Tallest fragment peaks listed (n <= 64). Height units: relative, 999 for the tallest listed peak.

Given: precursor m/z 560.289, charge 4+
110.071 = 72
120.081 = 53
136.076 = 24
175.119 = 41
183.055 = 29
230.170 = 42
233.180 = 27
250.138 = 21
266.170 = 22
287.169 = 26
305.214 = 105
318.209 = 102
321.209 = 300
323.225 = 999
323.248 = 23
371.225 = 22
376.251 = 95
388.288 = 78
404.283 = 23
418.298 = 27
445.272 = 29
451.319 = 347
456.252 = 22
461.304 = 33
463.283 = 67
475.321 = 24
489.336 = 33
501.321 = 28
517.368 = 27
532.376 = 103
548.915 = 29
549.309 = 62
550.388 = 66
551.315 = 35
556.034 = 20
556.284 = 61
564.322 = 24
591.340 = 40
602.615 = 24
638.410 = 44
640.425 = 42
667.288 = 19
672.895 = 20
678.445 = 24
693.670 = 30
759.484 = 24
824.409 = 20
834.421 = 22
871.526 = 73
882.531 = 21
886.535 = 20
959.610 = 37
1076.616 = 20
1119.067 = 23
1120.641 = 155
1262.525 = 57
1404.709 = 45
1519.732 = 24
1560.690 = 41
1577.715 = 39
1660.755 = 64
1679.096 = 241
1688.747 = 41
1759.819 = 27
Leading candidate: (tmtpro)-ASQQDFENALNQVK(tmtpro) + a calcium ion in place of two protons (+37.947 Da) (site open)
Reliability: very likely
Protein: Enoyl-CoA delta isomerase 2 (Eci2, Q9WUR2)
Residues: 36-49
Organism: Mus musculus
Observed mass: 2237.127 Da
Interpreted peaks:
- immonium F, 120.081
- tag ion, 305.214
- b1, 376.251
- b2-H2O, 445.272
- y1, 451.319
- b2, 463.283
- y2-H2O, 532.376
- y2, 550.388
- parent-NH3++++, 556.034
- b3, 591.340
- y3, 678.445
- b5, 834.421
- b8, 1262.525
- y9, 1404.709
- y10, 1519.732
- b11, 1560.690
- a12, 1660.755
- b12, 1688.747

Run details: The biological source of the sample is Mus musculus. Sample conditions: strain: C57BL/6J; genotype: wild type; mixed in run: ages 6, 15, 24 and 30 months. The proteins had been digested by trypsin. Instrument = Orbitrap Fusion Lumos.